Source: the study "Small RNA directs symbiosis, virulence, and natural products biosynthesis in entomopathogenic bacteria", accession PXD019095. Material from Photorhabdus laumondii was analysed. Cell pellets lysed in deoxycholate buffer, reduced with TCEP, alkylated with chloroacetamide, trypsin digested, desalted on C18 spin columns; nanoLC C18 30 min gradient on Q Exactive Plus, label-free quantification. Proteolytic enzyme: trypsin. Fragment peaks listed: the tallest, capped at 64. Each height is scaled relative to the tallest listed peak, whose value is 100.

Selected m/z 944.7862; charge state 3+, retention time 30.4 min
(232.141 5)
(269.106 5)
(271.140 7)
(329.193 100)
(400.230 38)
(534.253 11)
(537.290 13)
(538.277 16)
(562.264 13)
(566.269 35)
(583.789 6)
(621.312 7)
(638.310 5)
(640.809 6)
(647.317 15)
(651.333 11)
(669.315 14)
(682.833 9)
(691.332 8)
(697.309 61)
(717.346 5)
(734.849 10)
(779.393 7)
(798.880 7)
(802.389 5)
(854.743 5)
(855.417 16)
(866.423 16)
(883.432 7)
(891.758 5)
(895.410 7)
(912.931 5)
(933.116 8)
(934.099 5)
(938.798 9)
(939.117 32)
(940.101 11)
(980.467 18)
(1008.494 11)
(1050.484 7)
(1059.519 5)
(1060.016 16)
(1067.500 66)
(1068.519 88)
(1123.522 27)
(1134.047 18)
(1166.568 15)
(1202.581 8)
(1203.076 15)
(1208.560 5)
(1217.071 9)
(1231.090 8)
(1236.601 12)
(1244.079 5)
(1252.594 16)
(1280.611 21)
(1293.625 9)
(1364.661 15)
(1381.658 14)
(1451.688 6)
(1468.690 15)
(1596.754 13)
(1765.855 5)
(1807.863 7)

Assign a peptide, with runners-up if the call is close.
AAQTGHMPTIDLGASTNVSNSQNHAPGR, 0.99

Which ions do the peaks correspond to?
y3 at 329.193 | y21²⁺ at 1068.519 | y10 at 1067.500 | b7 at 697.309 | y4 at 400.230 | b6 at 566.269 | precursor-NH3³⁺ at 939.117 | b11 at 1123.522 | y12 at 1280.611 | y9 at 980.467 | y22²⁺ at 1134.047 | b25²⁺ at 1252.594 | a6 at 538.277 | y17²⁺ at 855.417 | y21-NH3²⁺ at 1060.016 | y8 at 866.423 | b13²⁺ at 647.317 | y11 at 1166.568 | y23²⁺+i at 1203.076 | b14 at 1364.661 | y14 at 1468.690 | a7 at 669.315 | y13 at 1381.658 | b11²⁺ at 562.264 | y16 at 1596.754 | y5 at 537.290 | b12 at 1236.601 | y6 at 651.333 | b10 at 1008.494 | y10²⁺ at 534.253 | y14²⁺ at 734.849 | b24²⁺ at 1217.071 | b14²⁺ at 682.833 | b13 at 1293.625 | y24²⁺ at 1231.090 | y23²⁺ at 1202.581 | y13²⁺ at 691.332 | y7 at 779.393 | b18²⁺ at 883.432 | y16²⁺ at 798.880 | b3 at 271.140 | b9 at 895.410 | b15 at 1451.688 | y11²⁺ at 583.789 | y12²⁺ at 640.809 | y21-H2O²⁺ at 1059.519 | b15-H2O²⁺ at 717.346 | y2 at 232.141 | b18 at 1765.855 | b24-NH3²⁺ at 1208.560 | b25-NH3²⁺ at 1244.079 | int(HM) at 269.106 | y25³⁺ at 854.743 | y18²⁺ at 912.931 | b13-H2O²⁺ at 638.310